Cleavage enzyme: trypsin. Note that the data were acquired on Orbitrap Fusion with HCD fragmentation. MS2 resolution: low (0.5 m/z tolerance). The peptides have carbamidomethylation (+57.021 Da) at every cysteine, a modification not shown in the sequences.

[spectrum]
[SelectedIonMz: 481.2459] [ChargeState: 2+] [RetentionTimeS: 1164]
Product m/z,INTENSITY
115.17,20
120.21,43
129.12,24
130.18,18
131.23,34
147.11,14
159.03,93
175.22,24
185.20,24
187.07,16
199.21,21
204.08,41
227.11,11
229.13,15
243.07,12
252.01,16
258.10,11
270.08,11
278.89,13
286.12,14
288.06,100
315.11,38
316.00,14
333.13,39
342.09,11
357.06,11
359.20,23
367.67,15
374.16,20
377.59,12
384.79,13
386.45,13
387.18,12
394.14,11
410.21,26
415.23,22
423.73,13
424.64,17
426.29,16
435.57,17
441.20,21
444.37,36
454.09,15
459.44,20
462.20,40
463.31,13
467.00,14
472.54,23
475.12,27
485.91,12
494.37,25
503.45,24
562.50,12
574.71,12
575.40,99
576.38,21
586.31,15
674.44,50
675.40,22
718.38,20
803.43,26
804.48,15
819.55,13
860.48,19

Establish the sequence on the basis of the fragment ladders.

Charge 2+ and m/z 481.2459 put the neutral mass of the precursor at 960.477 Da.

Starting from water plus a proton (19.018), the y series reads from the C-terminus:
y1 147.11: +128.09 = K/Q
y2 204.08: +56.97 = G
y3 333.13: +129.05 = E
y4 462.20: +129.07 = E
y5 575.40: +113.20 = L/I
y6 674.44: +99.04 = V
y7 803.43: +128.99 = E
y8 860.48: +57.05 = G
Step from the last y ion to MH+: 101.00 = T

b series, N-terminal end first, starting from the mass of a proton (1.007):
b2 159.03: +158.02 = tentatively A + S, or G + T, order unknown
b3 288.06: +129.03 = E
b4 387.18: +99.12 = V

matched_peptide = TGEVLEEGK; calculated_mass = 960.476 Da. The mass differences alone cannot distinguish L from I or K from Q.

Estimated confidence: 99%
Peak identities:
mz,ion
288.06,b3
575.40,y5
159.03,b2
674.44,y6
204.08,y2
462.20,y4
333.13,y3
315.11,y3-18
803.43,y7
129.12,y1-18
675.40,y6 iso1
576.38,y5 iso1
860.48,y8
187.07,y2-17
804.48,y7 iso1
147.11,y1
463.31,y4 iso1
387.18,b4
270.08,b3-18